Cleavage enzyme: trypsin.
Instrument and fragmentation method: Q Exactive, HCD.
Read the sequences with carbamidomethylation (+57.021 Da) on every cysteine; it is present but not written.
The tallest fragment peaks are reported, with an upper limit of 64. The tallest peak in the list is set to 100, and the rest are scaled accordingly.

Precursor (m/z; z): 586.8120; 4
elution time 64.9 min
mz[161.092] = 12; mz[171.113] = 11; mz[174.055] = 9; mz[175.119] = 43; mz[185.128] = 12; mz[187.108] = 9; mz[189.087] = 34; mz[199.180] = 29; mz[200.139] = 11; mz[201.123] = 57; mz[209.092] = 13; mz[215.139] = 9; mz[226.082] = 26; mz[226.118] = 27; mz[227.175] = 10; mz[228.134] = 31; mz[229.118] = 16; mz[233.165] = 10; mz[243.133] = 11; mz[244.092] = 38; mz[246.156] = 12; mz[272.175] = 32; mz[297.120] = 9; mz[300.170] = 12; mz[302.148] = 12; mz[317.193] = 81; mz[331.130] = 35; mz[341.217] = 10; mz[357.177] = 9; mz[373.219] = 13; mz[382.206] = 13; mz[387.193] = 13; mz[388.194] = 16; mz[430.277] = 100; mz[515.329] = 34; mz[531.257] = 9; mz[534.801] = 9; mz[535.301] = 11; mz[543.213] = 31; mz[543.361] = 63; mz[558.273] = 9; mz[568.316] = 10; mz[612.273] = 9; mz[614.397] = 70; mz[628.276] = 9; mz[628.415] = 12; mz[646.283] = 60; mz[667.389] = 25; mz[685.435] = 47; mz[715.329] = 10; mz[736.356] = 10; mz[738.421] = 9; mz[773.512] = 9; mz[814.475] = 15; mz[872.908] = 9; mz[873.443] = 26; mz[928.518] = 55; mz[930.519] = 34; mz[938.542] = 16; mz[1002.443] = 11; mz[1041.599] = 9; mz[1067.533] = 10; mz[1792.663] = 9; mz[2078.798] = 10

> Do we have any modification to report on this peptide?
Modifications to report: none.

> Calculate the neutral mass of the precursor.
2343.219 Da. Working: subtract the proton mass 1.00728 from the m/z, then multiply by 4.

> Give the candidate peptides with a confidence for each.
STPGFTGADLENLLNEAALLAAR - 99%

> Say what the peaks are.
161.092 a2, 175.119 y1, 189.087 b2, 244.092 internal-GAD, 246.156 y2, 300.170 y3-NH3, 302.148 internal-PGF, 317.193 y3, 341.217 internal-NLL, 357.177 internal-LEN, 430.277 y4, 531.257 internal-PGFTGA, 543.361 y5, 614.397 y6, 685.435 y7, 814.475 y8, 928.518 y9, 1041.599 y10

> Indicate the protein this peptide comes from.
ATP-dependent zinc metalloprotease FtsH (ftsH, A3DHM6, Acetivibrio thermocellus), residues 357 to 379.

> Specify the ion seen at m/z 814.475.
At m/z 814.475 the ion is y8, which denotes the last 8 residues (EAALLAAR), charge 1+.

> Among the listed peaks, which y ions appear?
y1, y2, y3, y4, y5, y6, y7, y8, y9 and y10.

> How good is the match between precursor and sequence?
Since the calculated m/z is 586.8090, the error works out to +5.1 ppm.